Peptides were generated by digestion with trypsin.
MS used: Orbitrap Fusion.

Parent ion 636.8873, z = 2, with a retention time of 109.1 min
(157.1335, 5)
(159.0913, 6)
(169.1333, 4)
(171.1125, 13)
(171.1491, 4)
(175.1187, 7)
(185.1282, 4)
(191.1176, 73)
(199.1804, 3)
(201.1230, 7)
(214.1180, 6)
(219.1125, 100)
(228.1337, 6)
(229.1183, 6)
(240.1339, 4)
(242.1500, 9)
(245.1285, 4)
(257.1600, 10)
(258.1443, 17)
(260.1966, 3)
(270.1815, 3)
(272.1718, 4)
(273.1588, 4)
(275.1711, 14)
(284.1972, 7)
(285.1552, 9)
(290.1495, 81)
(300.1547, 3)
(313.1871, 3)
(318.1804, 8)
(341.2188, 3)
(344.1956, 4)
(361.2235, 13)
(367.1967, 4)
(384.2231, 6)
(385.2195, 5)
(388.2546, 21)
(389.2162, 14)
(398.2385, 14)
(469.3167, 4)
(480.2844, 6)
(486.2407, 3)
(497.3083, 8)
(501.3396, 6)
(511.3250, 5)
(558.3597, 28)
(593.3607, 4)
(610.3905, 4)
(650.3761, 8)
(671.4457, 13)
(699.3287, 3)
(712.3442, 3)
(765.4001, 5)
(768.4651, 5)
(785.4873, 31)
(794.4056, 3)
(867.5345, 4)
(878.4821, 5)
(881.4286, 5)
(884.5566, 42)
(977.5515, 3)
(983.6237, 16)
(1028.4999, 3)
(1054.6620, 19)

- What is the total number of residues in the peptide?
  Residues: 12.

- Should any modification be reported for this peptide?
  No modifications to list.

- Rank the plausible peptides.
  AFAVVNLGLIQK
Probability: 0.99
Could also be: n/a

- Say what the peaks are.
  y2: 275.1711
y3: 388.2546
y4: 501.3396
y5: 558.3597
y6: 671.4457
y7: 785.4873
y8: 884.5566
y9: 983.6237
y10: 1054.6620
b2: 219.1125
b3: 290.1495
b4: 389.2162
y2-H2O: 257.1600
y2-NH3: 258.1443
y7-NH3: 768.4651
y8-NH3: 867.5345
a2: 191.1176
a4: 361.2235
internal-AV: 171.1125
internal-VN: 214.1180
internal-NL: 228.1337
internal-IQ: 242.1500
internal-AVV: 270.1815
internal-LGL: 284.1972
internal-NLG: 285.1552
internal-VVN: 313.1871
internal-FAV: 318.1804
internal-AVVN: 384.2231
internal-NLGL: 398.2385

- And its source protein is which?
  Large ribosomal subunit protein uL15 (rplO, Q5LW38, Ruegeria pomeroyi), residues 72 to 83.

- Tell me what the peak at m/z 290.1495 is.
  The ion observed at m/z 290.1495 is b3. It represents the first 3 residues (AFA), charge 1+.

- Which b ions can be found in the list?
  b2, b3 and b4.

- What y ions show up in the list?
  y2, y3, y4, y5, y6, y7, y8, y9 and y10.